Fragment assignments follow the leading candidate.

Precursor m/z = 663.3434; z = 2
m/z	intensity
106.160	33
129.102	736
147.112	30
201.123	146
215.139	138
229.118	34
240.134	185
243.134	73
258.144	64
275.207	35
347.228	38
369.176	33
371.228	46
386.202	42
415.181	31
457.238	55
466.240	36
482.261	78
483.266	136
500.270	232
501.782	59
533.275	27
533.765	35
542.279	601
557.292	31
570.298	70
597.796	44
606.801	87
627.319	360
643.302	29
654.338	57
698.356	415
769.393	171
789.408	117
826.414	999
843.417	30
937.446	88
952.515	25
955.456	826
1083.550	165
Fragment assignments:
ion	m/z
y5	483.266
y6	570.298
y7	627.319
y8	698.356
y9	769.393
y10	826.414
y11	955.456
y12	1083.550
y12^2+	542.279
y13^2+	606.801
b2	243.134
b3	371.228
b4	500.270
b5	557.292
b9	843.417
y5-17	466.240
y11-18	937.446
y12-18^2+	533.275
y12-17^2+	533.765
y13-18^2+	597.796
b4-18	482.261
a2	215.139
parent-18^2+	654.338
int. EK-18	240.134
int. EK	258.144
int. KEGA	386.202
Best match: LEKEGAAGSPGGPR
How sure: 99%
Chemical formula: C55H92N18O20
Backbone bonds with an ion: 9 of 13
Taxon: Homo sapiens
Neutral mass: 1324.672 Da

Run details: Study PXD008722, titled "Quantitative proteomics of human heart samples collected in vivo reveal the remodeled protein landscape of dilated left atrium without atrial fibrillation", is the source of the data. The sample was sourced from Homo sapiens. Experimental condition: material: right atrium biopsy; clinical group: mitral valve regurgitation; fraction: 3. Enzymatic digestion was performed using trypsin. Setup: Q Exactive, HCD.